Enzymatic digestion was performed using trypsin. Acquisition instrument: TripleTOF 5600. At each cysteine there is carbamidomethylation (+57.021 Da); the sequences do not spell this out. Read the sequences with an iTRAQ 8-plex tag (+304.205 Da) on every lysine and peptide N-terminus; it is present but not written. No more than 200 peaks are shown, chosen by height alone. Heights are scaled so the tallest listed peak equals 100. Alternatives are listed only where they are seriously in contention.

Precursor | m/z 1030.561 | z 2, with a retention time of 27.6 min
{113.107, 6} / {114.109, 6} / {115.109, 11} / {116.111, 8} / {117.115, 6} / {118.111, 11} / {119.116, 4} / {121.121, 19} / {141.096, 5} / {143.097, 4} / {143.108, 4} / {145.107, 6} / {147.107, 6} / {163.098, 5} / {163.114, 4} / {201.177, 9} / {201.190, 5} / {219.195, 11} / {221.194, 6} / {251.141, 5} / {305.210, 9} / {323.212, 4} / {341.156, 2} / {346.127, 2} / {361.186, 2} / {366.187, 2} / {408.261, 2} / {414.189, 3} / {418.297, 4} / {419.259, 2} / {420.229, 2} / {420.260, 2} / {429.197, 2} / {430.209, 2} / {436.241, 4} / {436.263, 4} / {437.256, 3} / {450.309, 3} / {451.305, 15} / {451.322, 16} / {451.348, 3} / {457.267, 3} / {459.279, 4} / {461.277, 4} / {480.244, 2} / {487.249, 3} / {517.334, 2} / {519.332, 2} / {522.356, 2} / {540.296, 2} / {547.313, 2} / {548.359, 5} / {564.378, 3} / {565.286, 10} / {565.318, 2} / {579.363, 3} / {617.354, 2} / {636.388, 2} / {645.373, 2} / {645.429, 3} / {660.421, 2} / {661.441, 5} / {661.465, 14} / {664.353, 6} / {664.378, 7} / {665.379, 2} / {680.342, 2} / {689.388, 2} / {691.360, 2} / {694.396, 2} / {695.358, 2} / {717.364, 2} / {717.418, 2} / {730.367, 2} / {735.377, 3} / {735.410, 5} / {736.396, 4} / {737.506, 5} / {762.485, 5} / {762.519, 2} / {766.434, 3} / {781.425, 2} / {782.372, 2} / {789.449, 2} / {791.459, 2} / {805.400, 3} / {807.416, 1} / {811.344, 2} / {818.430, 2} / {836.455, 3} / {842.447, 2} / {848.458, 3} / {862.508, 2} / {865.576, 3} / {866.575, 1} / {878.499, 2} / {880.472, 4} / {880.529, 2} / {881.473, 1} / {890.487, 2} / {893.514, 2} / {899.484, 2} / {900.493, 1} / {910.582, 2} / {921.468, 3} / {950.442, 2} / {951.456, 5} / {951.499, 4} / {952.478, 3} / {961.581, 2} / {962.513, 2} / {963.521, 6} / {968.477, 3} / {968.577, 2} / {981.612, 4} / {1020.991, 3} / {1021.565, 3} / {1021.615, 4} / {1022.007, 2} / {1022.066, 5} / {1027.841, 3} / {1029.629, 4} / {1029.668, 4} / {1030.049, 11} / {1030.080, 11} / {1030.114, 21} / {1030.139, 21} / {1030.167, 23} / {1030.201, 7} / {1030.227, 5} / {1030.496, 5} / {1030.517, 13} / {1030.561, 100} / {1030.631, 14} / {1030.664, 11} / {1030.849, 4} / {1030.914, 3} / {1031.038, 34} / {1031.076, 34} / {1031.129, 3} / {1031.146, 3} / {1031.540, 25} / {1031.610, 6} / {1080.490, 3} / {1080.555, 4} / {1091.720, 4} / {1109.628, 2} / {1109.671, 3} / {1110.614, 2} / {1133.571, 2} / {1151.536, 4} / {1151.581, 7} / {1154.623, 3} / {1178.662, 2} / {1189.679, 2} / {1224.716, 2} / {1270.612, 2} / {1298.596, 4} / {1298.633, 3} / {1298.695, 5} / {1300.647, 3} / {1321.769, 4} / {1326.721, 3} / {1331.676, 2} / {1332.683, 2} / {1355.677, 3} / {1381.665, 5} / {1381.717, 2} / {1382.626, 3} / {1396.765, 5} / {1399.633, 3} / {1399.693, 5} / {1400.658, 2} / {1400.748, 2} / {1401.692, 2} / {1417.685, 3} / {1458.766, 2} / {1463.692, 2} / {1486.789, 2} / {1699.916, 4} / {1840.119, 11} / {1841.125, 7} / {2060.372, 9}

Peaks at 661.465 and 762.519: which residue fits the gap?
The two peaks differ by 101.054; this matches threonine (T), residue mass 101.048.

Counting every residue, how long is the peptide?
A total of 13 residues.

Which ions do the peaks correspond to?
[(113.107, "reporter"), (114.109, "reporter"), (115.109, "reporter"), (116.111, "reporter"), (117.115, "reporter"), (118.111, "reporter"), (119.116, "reporter"), (121.121, "reporter"), (408.261, "a1"), (436.263, "b1"), (451.322, "y1"), (565.286, "b2"), (661.465, "y3"), (664.353, "b3"), (735.410, "b4"), (762.519, "y4"), (818.430, "b5-18"), (836.455, "b5"), (951.499, "b6"), (1021.565, "p-18^2"), (1022.066, "p-17^2"), (1109.671, "y7"), (1133.571, "b8-18"), (1151.536, "b8"), (1298.633, "b9"), (1381.665, "b10-18"), (1396.765, "y10"), (1399.693, "b10")]

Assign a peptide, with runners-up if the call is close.
MEVATDEAFTPIK
Conf.: very strong